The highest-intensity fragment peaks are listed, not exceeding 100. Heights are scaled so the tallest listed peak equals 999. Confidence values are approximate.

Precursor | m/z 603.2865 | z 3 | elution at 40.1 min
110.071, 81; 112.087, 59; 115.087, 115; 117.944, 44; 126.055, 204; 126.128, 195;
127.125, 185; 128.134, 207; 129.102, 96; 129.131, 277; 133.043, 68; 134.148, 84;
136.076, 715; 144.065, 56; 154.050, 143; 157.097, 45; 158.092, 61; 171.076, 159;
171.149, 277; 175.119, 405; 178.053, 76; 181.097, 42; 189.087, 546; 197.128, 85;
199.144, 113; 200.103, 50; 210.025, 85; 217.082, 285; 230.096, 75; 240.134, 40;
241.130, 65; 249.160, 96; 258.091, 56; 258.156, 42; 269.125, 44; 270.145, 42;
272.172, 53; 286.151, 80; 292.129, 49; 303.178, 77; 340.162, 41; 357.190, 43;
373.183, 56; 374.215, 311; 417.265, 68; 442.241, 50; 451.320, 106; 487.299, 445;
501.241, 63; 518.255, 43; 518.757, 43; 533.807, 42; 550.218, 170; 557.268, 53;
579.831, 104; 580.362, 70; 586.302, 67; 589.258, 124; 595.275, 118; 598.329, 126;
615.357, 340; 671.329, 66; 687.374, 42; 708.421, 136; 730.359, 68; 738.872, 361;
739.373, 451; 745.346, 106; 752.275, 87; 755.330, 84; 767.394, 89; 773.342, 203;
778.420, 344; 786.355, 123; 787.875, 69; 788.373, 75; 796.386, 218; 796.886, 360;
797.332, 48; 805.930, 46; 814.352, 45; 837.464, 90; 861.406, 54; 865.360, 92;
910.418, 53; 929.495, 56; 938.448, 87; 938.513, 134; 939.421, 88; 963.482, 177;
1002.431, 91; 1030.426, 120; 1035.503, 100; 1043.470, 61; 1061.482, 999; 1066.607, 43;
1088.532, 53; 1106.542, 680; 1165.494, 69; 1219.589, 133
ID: SEDTRPSPC(cam)YQLAQR (confident, 99%)
Formula: C74H118N24O27S
Monoisotopic mass: 1806.8319 Da
Share of listed intensity explained: 48%
Bonds covered: 11 of 14
Protein match: Large ribosomal subunit protein mL38 (Mrpl38, Q8K2M0)
Taxon: Mus musculus
Termini: one end was not made by the enzyme
Annotated peaks: y1 = 175.119 | y2 = 303.178 | y3 = 374.215 | y4 = 487.299 | y5 = 615.357 | y6 = 778.420 | y7 = 938.448 | y8 = 1035.503 | y8++ = 518.255 | y10 = 1219.589 | y12++ = 738.872 | y13++ = 796.386 | b2 = 217.082 | b5 = 589.258 | b7 = 773.342 | b9 = 1030.426 | y1-NH3 = 158.092 | y2-NH3 = 286.151 | y3-NH3 = 357.190 | y5-NH3 = 598.329 | y12-NH3++ = 730.359 | y13-NH3++ = 787.875 | b7-H2O = 755.330 | a2 = 189.087 | a7 = 745.346 | a9 = 1002.431 | internal-DTR = 373.183 | internal-TRPS = 442.241 | immonium R-NH3 = 112.087 | immonium C(cam) = 133.043 | immonium Y = 136.076 | y8++ iso1 = 518.757 | y12++ iso1 = 739.373 | y13-NH3++ iso1 = 788.373 | y13++ iso1 = 796.886

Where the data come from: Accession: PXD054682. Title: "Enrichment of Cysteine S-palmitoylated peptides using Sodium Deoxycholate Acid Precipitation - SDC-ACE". Species in the dataset: Acyrthosiphon pisum and Mus musculus. Digest: trypsin. Which fragmentation method? HCD.